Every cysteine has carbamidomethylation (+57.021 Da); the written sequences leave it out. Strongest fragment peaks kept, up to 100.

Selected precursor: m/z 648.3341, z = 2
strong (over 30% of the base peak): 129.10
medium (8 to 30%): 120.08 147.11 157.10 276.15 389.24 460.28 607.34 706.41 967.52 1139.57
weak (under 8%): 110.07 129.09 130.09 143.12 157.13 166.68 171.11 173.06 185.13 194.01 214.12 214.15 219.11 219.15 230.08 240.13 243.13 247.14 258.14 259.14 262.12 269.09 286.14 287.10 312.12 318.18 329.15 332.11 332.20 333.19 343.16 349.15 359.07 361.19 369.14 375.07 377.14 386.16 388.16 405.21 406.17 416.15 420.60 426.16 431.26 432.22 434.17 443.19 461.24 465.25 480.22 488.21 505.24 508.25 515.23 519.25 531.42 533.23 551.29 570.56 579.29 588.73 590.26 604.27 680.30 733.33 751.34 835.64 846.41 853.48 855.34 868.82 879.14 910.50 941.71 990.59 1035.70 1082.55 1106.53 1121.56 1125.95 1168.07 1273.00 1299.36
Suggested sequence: [+43.0058]-IGDGGFVFALEK (99%)
Formula: C60H90N14O18
Theoretical neutral mass: 1294.6558 Da
Error: -1.6 ppm
Explained intensity: 75%
Protein: Betaine--homocysteine S-methyltransferase 1 (BHMT, Q93088)
Fragment ions: 120.08 (immonium F); 129.10 (a1); 130.09 (y1-NH3); 147.11 (y1); 157.10 (b1); 157.13 (internal-AL-CO); 173.06 (internal-GD); 185.13 (internal-AL); 214.12 (b2); 219.11 (internal-FA); 219.15 (internal-FV-CO); 230.08 (internal-GDG); 243.13 (internal-LE); 247.14 (internal-FV); 258.14 (y2-H2O); 262.12 (internal-GGF); 276.15 (y2); 287.10 (internal-GDGG); 318.18 (internal-VFA); 329.15 (b3); 332.20 (internal-FAL); 361.19 (internal-GGFV); 377.14 (internal-DGGF); 386.16 (b4); 389.24 (y3); 431.26 (internal-VFAL); 443.19 (b5); 460.28 (y4); 461.24 (internal-FALE); 465.25 (internal-FVFA); 607.34 (y5); 706.41 (y6); 853.48 (y7); 910.50 (y8); 967.52 (y9); 1082.55 (y10); 1121.56 (y11-H2O); 1139.57 (y11)

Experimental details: Organism: Homo sapiens. Sample details: clinical group: histologically normal; time: adult; material: liver; extract: basic reversed-phase peptide fractionation; method: basic reversed-phase fractionation, LTQ Orbitrap Velos; fraction: 18. The data were collected using HCD fragmentation.